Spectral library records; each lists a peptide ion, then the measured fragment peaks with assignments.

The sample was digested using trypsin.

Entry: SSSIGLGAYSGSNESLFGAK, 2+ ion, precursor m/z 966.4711
m=136.0759 h=151 "Imm-Y"
m=143.1182 h=53 "int. IG-CO"
m=145.0606 h=43 "int. SG"
m=147.1125 h=113 "y1+"
m=171.1118 h=71 "int. IG"
m=173.1289 h=103
m=199.0740 h=51
m=201.1232 h=74 "y2-NH3+"
m=215.9700 h=59
m=223.1075 h=66
m=226.0825 h=141
m=244.0918 h=445 "b3-H2O+"
m=258.1448 h=101 "y3-NH3+"
m=260.1958 h=68
m=262.1038 h=126 "b3+"
m=275.1709 h=266 "y3+"
m=299.1699 h=79 "int. GLGA"
m=329.1847 h=60
m=339.1627 h=60
m=341.8568 h=61
m=353.2184 h=66
m=357.1774 h=142 "b4-H2O+"
m=386.2030 h=84
m=396.1860 h=236
m=414.1980 h=320 "b5-H2O+"
m=422.2388 h=495 "y4+"
m=481.2758 h=77
m=509.2689 h=88
m=535.3257 h=90 "y5+"
m=622.3568 h=265 "y6+"
m=1009.4999 h=596 "y10+"
m=1096.5276 h=999 "y11+"
m=1259.5912 h=524 "y12+"
m=1277.6910 h=89
m=1330.6267 h=253 "y13+"
m=1387.6487 h=864 "y14+"
m=1500.7456 h=120 "y15+"
m=1501.7521 h=128 "y15+ isotope"
m=1557.7683 h=459 "y16+"
m=1558.7460 h=300
ID confidence: near certain, 99%

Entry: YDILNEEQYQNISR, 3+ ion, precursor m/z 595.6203
m=129.0659 h=49
m=129.1021 h=150
m=130.0861 h=26
m=136.0758 h=999 "Imm-Y"
m=147.1128 h=54
m=175.1193 h=159 "y1+"
m=181.0975 h=38
m=183.1119 h=29 "int. IS-H2O"
m=185.1656 h=25
m=197.1302 h=27
m=199.1808 h=39 "int. IL-CO"
m=200.1395 h=105 "int. LN-CO"
m=201.1235 h=105 "int. IS"
m=212.1031 h=38
m=214.0863 h=33
m=226.0829 h=41 "int. NE-H2O"
m=227.1754 h=25 "int. IL"
m=228.1340 h=108 "int. LN"
m=229.1167 h=32 "int. DI"
m=233.0925 h=79
m=240.0978 h=52 "int. EQ-H2O"
m=241.0813 h=31
m=243.1099 h=45 "int. QN"
m=244.0929 h=137 "int. NE"
m=245.1246 h=44 "y2-NH3+"
m=247.1076 h=48
m=251.1030 h=118 "a2+"
m=258.1084 h=28 "int. EQ"
m=262.1511 h=250 "y2+"
m=279.0970 h=309 "b2+"
m=292.1292 h=93 "int. QY"
m=314.1508 h=23
m=357.1785 h=28 "int. LNE"
m=364.1864 h=32 "a3+"
m=367.1978 h=80
m=369.1399 h=38
m=375.2344 h=138 "y3+"
m=392.1812 h=230 "b3+"
m=472.2521 h=47 "y4-NH3+"
m=473.2358 h=240
m=489.2776 h=431 "y4+"
m=505.2652 h=26 "b4+"
m=506.2195 h=31
m=558.2897 h=30
m=580.3071 h=37
m=586.3196 h=41
m=600.3141 h=180 "y5-NH3+"
m=601.3044 h=37
m=605.3077 h=42
m=617.3364 h=395 "y5+"
m=671.3747 h=33
m=728.9218 h=28
m=731.3152 h=31
m=746.3946 h=47
m=748.3580 h=30 "b6+"
m=750.4220 h=219
m=756.3233 h=29
m=780.3984 h=439 "y6+"
m=889.4598 h=29
m=890.4493 h=28 "y7-H2O+"
m=891.4270 h=86 "y7-NH3+"
m=895.4733 h=39
m=908.2867 h=34
m=908.4625 h=142 "y7+"
ID confidence: near certain, 99%

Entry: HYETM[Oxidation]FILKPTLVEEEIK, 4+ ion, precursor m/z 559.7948
m=171.1127 h=96
m=181.0972 h=339
m=183.1490 h=303
m=186.0873 h=259
m=189.0872 h=266
m=197.1650 h=108
m=199.0711 h=130
m=199.1074 h=170
m=200.1391 h=177
m=201.1230 h=144
m=207.1124 h=95
m=211.1440 h=511
m=212.1403 h=144
m=217.0823 h=98
m=218.1498 h=351
m=229.1180 h=126
m=230.1497 h=412
m=233.1651 h=274
m=241.0822 h=227
m=242.1866 h=302 "y2-H2O+"
m=259.0919 h=192
m=260.1965 h=422 "y2+"
m=261.1602 h=204
m=273.1348 h=218 "a2+"
m=294.1810 h=162 "int. PTL-H2O"
m=300.1182 h=287
m=301.1284 h=442 "b2+"
m=312.1915 h=179 "int. PTL"
m=324.2277 h=266
m=331.2333 h=274
m=358.2124 h=120
m=370.1257 h=155 "int. EEE-H2O"
m=371.2286 h=144 "y3-H2O+"
m=388.1348 h=223 "int. EEE"
m=395.2649 h=316
m=412.1616 h=204 "b3-H2O+"
m=440.2870 h=200 "int. LKPT"
m=444.3174 h=96
m=487.1993 h=164
m=500.2716 h=114 "y4-H2O+"
m=513.2084 h=500 "b4-H2O+"
m=518.2823 h=351 "y4+"
m=531.2203 h=198 "b4+"
m=541.3710 h=999
m=629.3143 h=211 "y5-H2O+"
m=647.3244 h=791 "y5+"
m=678.2551 h=391 "b5+"
m=688.4410 h=403
m=719.8605 h=113
m=745.3362 h=135
m=746.3929 h=443 "y6+"
m=825.3195 h=292 "b6+"
m=826.4662 h=299
m=856.4281 h=108
m=938.4089 h=291 "b7+"
m=987.4968 h=145 "b8-CH4SO+"
m=993.4873 h=464
m=1051.4932 h=270 "b8+"
m=1053.4890 h=119
m=1057.5797 h=551 "y9+"
m=1060.5680 h=151
m=1068.5227 h=134
m=1106.5753 h=126
m=1253.6394 h=193
ID confidence: near certain, 99%

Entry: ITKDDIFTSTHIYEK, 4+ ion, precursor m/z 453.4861
m=129.0933 h=47
m=129.1023 h=999 "y1-H2O+"
m=129.1113 h=70
m=130.0861 h=240 "y1-NH3+"
m=131.0812 h=34
m=136.0755 h=210 "Imm-Y"
m=144.0805 h=47
m=147.1127 h=289 "y1+"
m=159.0759 h=53
m=161.0925 h=32
m=176.1070 h=84
m=187.1438 h=44 "a2+"
m=201.1234 h=89
m=205.0984 h=33
m=221.1285 h=165
m=229.1179 h=57
m=230.1498 h=143
m=231.0599 h=41
m=239.1139 h=39
m=240.1338 h=53
m=244.1285 h=36
m=249.1232 h=40
m=251.1512 h=56
m=258.1441 h=57 "y2-H2O+"
m=273.4203 h=36
m=274.1033 h=202
m=275.2076 h=140
m=276.1554 h=61 "y2+"
m=286.1402 h=47
m=316.1482 h=38
m=326.1422 h=45
m=328.1843 h=41
m=344.1442 h=74 "int. DDI"
m=374.2419 h=54
m=385.2035 h=38
m=396.2028 h=49
m=439.2215 h=260 "y3+"
m=444.2440 h=42
m=447.2531 h=59
m=460.2034 h=210 "int. TKDD"
m=472.2392 h=47 "int. KDDI"
m=517.6078 h=43
m=540.2786 h=40
m=543.2513 h=46
m=545.2935 h=144 "a5+"
m=552.3001 h=144 "y4+"
m=565.5009 h=41
m=573.2848 h=270 "b5+"
m=575.3146 h=174
m=675.3426 h=53
m=686.3759 h=54 "b6+"
m=722.3787 h=179
m=723.3954 h=65
m=734.5032 h=47
m=790.4015 h=62 "y6+"
m=869.4503 h=63
m=877.4450 h=253 "y7+"
m=968.5158 h=54
m=978.4924 h=170 "y8+"
m=1054.1368 h=49
m=1125.5549 h=64 "y9+"
m=1126.5918 h=56
m=1382.0120 h=53
m=1418.6654 h=50
ID confidence: near certain, 99%

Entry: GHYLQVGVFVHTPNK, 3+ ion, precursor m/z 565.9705
m=120.0736 h=36
m=120.0808 h=585 "Imm-F"
m=122.0711 h=152
m=129.1022 h=414 "y1-H2O+"
m=130.0861 h=186 "y1-NH3+"
m=136.0759 h=229 "Imm-Y"
m=147.0762 h=44
m=147.1127 h=166 "y1+"
m=150.0661 h=115
m=166.0611 h=33
m=167.0798 h=34
m=167.0928 h=355 "a2+"
m=175.0713 h=39
m=178.0614 h=319
m=183.1126 h=36
m=195.0877 h=999 "b2+"
m=200.1396 h=32
m=201.1241 h=39
m=212.1032 h=41 "int. PN"
m=219.1490 h=66
m=237.1349 h=37 "int. VH"
m=239.1140 h=161 "int. HT"
m=242.1498 h=116 "int. LQ"
m=249.1602 h=65 "int. YL-CO"
m=261.1558 h=112 "y2+"
m=277.1557 h=43 "int. YL"
m=319.1123 h=41
m=338.1810 h=41 "int. VHT"
m=340.1377 h=40 "b3-H2O+"
m=340.1996 h=40 "y3-H2O+"
m=358.1506 h=440 "b3+"
m=358.2080 h=421 "y3+"
m=384.2037 h=67 "int. FVH"
m=405.2130 h=50 "int. YLQ"
m=441.2347 h=48
m=459.2567 h=272 "y4+"
m=471.2359 h=181 "b4+"
m=485.2507 h=154 "int. FVHT"
m=488.2620 h=53
m=534.2864 h=48
m=554.2594 h=41
m=560.2930 h=34 "p-NH3+++"
m=564.2576 h=59
m=578.3077 h=225 "y5-H2O+"
m=596.3129 h=309 "y5+"
m=599.2900 h=294 "b5+"
m=641.3386 h=168
m=681.3505 h=35
m=695.3842 h=140 "y6+"
m=698.3635 h=58 "b6+"
m=699.3644 h=62
m=720.3497 h=40
m=755.3806 h=271 "b7+"
m=824.4395 h=117 "y7-H2O+"
m=842.4532 h=260 "y7+"
m=854.4470 h=66 "b8+"
m=900.5052 h=45
m=915.7740 h=36
m=951.5206 h=42
m=980.5160 h=41
m=998.5457 h=184 "y9+"
m=1008.4471 h=112
m=1097.6060 h=58 "y10+"
m=1633.3455 h=36
ID confidence: near certain, 99%

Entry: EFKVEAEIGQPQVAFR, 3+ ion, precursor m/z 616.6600
m=129.0656 h=63
m=129.1021 h=149
m=130.0500 h=14
m=141.0655 h=17
m=158.0930 h=12 "y1-NH3+"
m=169.0602 h=20
m=171.1131 h=18 "int. IG"
m=175.1189 h=103 "y1+"
m=186.0874 h=92 "int. GQ"
m=188.1395 h=26
m=195.1125 h=15
m=197.1283 h=16
m=198.1241 h=25 "int. QP-CO"
m=201.0872 h=51 "int. EA"
m=212.1404 h=13
m=215.1387 h=13
m=226.1188 h=124 "int. QP"
m=229.1172 h=14 "int. VE"
m=231.1131 h=12
m=249.1223 h=15 "a2+"
m=259.1096 h=12 "b2-H2O+"
m=276.1719 h=14 "int. FK"
m=299.1716 h=24 "int. IGQ"
m=305.1617 h=11 "y2-NH3+"
m=322.1875 h=59 "y2+"
m=325.1862 h=52 "int. PQV"
m=330.1282 h=19 "int. EAE"
m=337.1506 h=25
m=359.5244 h=11
m=387.2035 h=17 "b3-H2O+"
m=393.2246 h=180 "y3+"
m=396.2252 h=27 "int. IGQP"
m=405.2126 h=11 "b3+"
m=436.2220 h=12
m=468.2587 h=14
m=486.2704 h=47 "b4-H2O+"
m=492.2923 h=224 "y4+"
m=498.2328 h=45
m=504.2816 h=43 "b4+"
m=515.2994 h=15
m=539.2859 h=17
m=543.2922 h=23 "int. PQVAF"
m=557.2939 h=52
m=603.3269 h=27 "y5-NH3+"
m=620.3495 h=118 "y5+"
m=633.3228 h=21 "b5+"
m=670.3716 h=16
m=686.3485 h=71 "b6-H2O+"
m=700.3783 h=23 "y6-NH3+"
m=717.4040 h=999 "y6+"
m=727.3943 h=16
m=734.3279 h=19
m=767.0773 h=14
m=798.3794 h=16
m=815.3923 h=140 "b7-H2O+"
m=833.4005 h=168 "b7+"
m=845.4634 h=22 "y7+"
m=885.4496 h=119 "y8-NH3+"
m=902.4873 h=174 "y8+"
m=1005.5073 h=16
m=1015.5834 h=14
m=1131.5697 h=20 "b10+"
m=1509.3026 h=17
m=1529.5464 h=17
ID confidence: near certain, 99%